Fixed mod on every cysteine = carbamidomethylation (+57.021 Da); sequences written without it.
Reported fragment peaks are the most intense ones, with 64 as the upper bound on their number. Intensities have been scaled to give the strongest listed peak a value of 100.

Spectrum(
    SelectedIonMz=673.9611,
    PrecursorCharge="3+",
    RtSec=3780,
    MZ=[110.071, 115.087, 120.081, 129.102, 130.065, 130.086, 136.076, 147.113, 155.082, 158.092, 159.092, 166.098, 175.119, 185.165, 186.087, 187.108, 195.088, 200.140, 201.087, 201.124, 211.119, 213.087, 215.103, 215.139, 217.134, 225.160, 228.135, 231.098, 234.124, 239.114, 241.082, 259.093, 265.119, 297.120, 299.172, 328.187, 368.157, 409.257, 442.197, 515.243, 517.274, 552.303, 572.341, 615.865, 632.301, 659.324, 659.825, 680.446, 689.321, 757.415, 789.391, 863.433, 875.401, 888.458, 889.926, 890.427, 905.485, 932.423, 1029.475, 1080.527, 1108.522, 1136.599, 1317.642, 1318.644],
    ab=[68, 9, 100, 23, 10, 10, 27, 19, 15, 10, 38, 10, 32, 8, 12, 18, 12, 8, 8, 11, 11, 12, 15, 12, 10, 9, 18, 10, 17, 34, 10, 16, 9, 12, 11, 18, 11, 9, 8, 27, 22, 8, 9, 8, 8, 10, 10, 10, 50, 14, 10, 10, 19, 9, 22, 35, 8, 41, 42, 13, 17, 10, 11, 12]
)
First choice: EANAAEEEFPGWGDLNDR, probability 0.90
PTMs: none; Precursor error: +0.4 ppm; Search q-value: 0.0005; Measured neutral mass: 2018.861 Da
Identified fragments:
- y1, 175.119
- y4, 517.274
- y5, 632.301
- y6, 689.321
- y7, 875.401
- y8, 932.423
- y9, 1029.475
- y9 2+, 515.243
- b2, 201.087
- y1-NH3, 158.092
- b3-H2O, 297.120
- b4-H2O, 368.157
- F immonium, 120.081
- W immonium, 159.092

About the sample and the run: Proteolytic enzyme: trypsin. The instrument in this experiment was Orbitrap Exploris 480; ions were fragmented by HCD.